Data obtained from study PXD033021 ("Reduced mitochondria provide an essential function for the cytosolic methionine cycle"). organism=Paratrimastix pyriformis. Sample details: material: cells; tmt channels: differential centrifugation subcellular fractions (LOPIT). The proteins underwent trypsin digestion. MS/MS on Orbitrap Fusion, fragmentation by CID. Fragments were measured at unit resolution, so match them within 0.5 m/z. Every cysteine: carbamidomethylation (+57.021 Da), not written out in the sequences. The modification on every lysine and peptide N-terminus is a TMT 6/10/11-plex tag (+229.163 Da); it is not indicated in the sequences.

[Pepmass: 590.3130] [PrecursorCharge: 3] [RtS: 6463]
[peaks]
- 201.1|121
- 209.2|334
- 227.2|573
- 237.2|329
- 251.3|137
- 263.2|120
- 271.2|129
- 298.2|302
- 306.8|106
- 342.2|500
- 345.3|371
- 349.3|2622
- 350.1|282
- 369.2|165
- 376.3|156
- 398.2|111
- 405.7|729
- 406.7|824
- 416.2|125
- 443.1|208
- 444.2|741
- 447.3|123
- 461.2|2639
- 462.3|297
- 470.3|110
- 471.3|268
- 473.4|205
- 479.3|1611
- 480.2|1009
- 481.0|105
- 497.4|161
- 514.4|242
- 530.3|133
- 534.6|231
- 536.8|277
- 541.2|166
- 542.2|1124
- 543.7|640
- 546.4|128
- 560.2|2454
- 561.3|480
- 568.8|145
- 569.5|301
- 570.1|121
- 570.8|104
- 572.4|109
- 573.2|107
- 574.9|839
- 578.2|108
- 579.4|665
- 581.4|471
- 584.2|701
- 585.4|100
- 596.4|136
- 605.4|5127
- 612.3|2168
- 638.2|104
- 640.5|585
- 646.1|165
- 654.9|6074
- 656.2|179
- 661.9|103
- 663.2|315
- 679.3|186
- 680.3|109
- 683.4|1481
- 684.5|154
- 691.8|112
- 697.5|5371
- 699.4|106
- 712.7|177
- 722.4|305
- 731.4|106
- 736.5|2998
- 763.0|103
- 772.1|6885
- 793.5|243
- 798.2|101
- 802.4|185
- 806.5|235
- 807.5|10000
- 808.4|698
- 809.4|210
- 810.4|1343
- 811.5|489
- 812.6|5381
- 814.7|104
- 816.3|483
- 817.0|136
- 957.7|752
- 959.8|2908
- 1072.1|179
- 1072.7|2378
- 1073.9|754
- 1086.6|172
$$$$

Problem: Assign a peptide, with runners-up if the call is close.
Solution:
1) DVPAAEFIHVYAAH: very high, 99%

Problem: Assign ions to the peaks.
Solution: 227.2 -> y2, 298.2 -> y3, 345.3 -> b1, 349.3 -> y6^2, 405.7 -> y7^2, 406.7 -> b6^2, 444.2 -> b2, 461.2 -> y4, 462.3 -> y4 iso1, 471.3 -> b7-H2O^2, 479.3 -> y8^2, 536.8 -> b8^2, 542.2 -> y5-H2O, 543.7 -> y9^2, 560.2 -> y5, 561.3 -> y5 iso1, 579.4 -> y10^2, 605.4 -> b9^2, 612.3 -> b4, 654.9 -> b10^2, 663.2 -> y12^2, 683.4 -> b5, 684.5 -> b5 iso1, 697.5 -> y6, 736.5 -> b11^2, 772.1 -> b12^2, 807.5 -> b13^2, 810.4 -> y7, 811.5 -> y7 iso1, 812.6 -> b6, 1072.7 -> b8, 1073.9 -> b8 iso1

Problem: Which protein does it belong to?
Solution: 40S ribosomal protein S19-1 (PAPYR_9405, A0ABQ8UC38), residues 18 to 31.